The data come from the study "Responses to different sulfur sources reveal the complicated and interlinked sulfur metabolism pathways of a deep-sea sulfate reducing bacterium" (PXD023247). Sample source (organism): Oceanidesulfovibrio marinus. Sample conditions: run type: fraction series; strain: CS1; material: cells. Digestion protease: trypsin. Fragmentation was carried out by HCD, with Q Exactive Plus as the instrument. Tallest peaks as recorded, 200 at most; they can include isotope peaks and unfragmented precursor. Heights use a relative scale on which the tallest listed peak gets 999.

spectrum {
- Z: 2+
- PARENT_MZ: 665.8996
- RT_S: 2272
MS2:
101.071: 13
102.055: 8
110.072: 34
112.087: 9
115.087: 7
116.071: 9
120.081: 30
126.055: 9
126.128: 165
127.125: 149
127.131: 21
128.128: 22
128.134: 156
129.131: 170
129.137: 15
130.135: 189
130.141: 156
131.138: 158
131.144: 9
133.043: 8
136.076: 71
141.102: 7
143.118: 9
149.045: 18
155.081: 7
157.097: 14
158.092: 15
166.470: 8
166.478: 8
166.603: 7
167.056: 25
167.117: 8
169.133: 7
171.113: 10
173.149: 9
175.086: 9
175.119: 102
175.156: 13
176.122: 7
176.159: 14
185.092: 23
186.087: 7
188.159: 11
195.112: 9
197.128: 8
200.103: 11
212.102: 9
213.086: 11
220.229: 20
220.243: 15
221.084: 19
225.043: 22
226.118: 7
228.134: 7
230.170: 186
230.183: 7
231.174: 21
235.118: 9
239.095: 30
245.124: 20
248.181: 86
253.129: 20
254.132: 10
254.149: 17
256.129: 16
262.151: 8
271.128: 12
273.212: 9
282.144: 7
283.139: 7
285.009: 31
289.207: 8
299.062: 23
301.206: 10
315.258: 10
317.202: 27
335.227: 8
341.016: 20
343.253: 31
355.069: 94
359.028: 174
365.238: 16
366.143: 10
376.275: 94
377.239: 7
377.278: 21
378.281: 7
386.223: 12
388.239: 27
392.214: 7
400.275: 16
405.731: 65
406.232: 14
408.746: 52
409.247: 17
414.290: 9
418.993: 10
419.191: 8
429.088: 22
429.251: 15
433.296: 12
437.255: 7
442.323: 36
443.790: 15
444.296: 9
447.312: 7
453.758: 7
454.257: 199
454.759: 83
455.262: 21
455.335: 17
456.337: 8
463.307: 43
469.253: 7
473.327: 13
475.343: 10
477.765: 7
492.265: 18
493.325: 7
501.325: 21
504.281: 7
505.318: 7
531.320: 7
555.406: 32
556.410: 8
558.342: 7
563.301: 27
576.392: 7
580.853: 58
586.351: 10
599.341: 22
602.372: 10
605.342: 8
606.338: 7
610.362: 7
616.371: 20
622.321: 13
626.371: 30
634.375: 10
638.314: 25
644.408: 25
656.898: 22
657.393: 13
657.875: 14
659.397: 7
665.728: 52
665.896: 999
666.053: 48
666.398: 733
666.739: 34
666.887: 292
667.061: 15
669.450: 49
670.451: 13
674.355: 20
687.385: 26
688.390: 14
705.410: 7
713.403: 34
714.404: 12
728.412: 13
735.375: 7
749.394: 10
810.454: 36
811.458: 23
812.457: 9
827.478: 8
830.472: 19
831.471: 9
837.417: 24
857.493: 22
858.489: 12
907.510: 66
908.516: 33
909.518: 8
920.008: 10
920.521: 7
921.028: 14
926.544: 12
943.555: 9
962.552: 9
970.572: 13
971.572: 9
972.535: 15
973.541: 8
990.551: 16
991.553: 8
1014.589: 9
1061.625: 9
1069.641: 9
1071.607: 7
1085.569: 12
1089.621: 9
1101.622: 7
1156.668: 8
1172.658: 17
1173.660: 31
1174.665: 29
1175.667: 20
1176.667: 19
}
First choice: [TMT6plex]-SALGEIGLVSR (0.90)
Mods: a TMT 6/10/11-plex tag on the N-terminus
Theoretical neutral mass: 1329.7819 Da
Precursor mass error: +2.1 ppm
Backbone bonds with an ion: 10 of 10
Protein match: Polyhydroxyalkanoate synthesis regulator phasin (DQK91_09500, A0A6P1ZJK4)
Position in protein: 69-79
Species: Oceanidesulfovibrio marinus
Observed mass: 1329.785 Da
Stretches of unproven order: none
Peak assignments:
y1: 175.119
y2: 262.151
y5: 531.320
y6: 644.408
y8: 830.472
y9: 943.555
y10: 1014.589
b1: 317.202
b2: 388.239
b3: 501.325
b4: 558.342
b5: 687.385
b7: 857.493
b8: 970.572
b9: 1069.641
b10: 1156.668
y1-NH3: 158.092
y2-NH3: 245.124
a1: 289.207
a3: 473.327
precursor-H2O++: 656.898
precursor++: 665.896
E immonium: 102.055
R-NH3 immonium: 112.087
intact tag: 230.170
reporter ion: 126.128
reporter ion: 127.125
reporter ion: 127.131
reporter ion: 128.128
reporter ion: 128.134
reporter ion: 129.131
reporter ion: 129.137
reporter ion: 130.135
reporter ion: 130.141
reporter ion: 131.138
reporter ion: 131.144
y1 iso1: 176.122
intact tag iso1: 231.174
precursor++ iso1: 666.398
b5 iso1: 688.390
y8 iso1: 831.471
b7 iso1: 858.489
b8 iso1: 971.572